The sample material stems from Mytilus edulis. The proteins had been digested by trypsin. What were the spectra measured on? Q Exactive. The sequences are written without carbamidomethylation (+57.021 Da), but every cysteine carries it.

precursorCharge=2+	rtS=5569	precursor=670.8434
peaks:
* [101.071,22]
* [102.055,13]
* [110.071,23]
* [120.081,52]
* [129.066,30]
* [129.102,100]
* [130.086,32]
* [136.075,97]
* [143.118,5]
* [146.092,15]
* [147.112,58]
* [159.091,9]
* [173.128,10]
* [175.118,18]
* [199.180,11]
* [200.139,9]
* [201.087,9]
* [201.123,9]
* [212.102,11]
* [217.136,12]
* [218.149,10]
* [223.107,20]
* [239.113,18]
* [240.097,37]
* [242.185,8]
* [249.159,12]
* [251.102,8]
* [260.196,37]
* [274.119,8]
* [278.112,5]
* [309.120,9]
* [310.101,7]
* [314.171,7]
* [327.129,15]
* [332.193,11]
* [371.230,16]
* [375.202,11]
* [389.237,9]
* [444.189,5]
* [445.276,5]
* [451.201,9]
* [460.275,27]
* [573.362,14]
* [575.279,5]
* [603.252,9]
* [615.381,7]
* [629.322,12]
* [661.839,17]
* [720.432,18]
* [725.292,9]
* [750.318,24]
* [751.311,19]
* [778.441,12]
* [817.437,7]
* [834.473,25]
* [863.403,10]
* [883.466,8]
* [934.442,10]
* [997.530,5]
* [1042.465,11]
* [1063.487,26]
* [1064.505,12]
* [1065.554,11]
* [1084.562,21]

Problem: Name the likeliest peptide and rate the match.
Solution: QQSYNFLAEIK
P(correct): 0.99
Other candidates: n/a

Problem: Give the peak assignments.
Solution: y1 = 147.11 | y2 = 260.20 | y3 = 389.24 | y4 = 460.28 | y5 = 573.36 | y6 = 720.43 | y7 = 834.47 | y8 = 997.53 | y9 = 1084.56 | y1-H2O = 129.10 | y1-NH3 = 130.09 | y2-H2O = 242.19 | y3-H2O = 371.23 | y7-NH3 = 817.44 | b2-H2O = 239.11 | b2-NH3 = 240.10 | b3-NH3 = 327.13 | b5-H2O = 603.25 | b6-H2O = 750.32 | b6-NH3 = 751.31 | b7-H2O = 863.40 | b8-H2O = 934.44 | b9-H2O = 1063.49 | a1 = 101.07 | p-H2O++ = 661.84 | AE internal = 201.09 | SY-CO internal = 223.11 | SY internal = 251.10 | YN internal = 278.11 | LAE internal = 314.17 | NFL internal = 375.20 | imm(E) = 102.06 | imm(F) = 120.08 | imm(Y) = 136.08

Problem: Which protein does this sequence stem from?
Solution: Vesicle-associated membrane protein 7 (MEDL_2442, A0A8S3PT60), residues 43 to 53.